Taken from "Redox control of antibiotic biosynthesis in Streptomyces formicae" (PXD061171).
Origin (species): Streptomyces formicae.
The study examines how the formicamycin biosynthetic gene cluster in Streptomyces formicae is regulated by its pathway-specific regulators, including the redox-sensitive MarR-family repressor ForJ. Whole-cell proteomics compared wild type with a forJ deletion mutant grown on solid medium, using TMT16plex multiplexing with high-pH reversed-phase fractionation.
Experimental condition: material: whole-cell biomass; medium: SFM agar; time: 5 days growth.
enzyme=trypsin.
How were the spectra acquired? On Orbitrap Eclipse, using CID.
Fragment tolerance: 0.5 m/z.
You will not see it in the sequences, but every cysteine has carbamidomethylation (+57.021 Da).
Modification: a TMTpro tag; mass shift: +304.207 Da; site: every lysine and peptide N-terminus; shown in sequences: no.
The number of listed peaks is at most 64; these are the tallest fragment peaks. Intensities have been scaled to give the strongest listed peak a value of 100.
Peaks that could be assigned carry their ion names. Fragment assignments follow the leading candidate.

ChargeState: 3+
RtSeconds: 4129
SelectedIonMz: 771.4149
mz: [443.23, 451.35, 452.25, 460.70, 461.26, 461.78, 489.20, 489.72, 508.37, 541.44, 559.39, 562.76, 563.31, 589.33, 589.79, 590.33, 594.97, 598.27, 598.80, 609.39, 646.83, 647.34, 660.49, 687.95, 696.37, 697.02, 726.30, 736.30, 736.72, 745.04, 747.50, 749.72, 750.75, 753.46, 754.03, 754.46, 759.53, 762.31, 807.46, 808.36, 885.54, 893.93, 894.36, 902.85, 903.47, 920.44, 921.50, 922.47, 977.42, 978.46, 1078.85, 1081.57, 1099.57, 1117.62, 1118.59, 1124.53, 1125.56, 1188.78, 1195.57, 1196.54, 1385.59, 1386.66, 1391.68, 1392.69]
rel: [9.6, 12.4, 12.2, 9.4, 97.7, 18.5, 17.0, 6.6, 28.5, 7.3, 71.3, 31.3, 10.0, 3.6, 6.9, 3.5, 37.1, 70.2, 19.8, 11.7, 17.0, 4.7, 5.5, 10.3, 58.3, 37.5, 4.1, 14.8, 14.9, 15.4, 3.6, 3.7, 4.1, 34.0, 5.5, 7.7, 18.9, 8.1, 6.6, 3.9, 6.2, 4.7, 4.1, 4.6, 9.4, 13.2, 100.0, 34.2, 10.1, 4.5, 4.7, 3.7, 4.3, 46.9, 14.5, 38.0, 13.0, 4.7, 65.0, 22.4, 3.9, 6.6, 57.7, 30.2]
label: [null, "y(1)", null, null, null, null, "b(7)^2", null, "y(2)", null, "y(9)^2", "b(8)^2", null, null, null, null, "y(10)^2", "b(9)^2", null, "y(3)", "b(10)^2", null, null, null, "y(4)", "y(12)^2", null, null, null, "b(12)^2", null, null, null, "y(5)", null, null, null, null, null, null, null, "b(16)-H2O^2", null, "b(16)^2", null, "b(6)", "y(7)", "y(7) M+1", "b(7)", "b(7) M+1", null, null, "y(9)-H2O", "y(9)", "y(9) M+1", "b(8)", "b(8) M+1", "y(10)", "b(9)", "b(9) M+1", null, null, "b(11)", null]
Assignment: GDESNLGFAPVPAGSTGK
Assignment confidence: confident, 99%
Monoisotopic mass: 2311.2305 Da
Precursor mass error: -3.3 ppm
Intensity explained: 69%
Backbone bonds with an ion: 12 of 17
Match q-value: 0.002
From protein: Maltose/maltodextrin ABC transporter, substrate binding periplasmic protein MalE (KY5_2223, A0A291Q685)
Residues: 290-307
Organism: Streptomyces formicae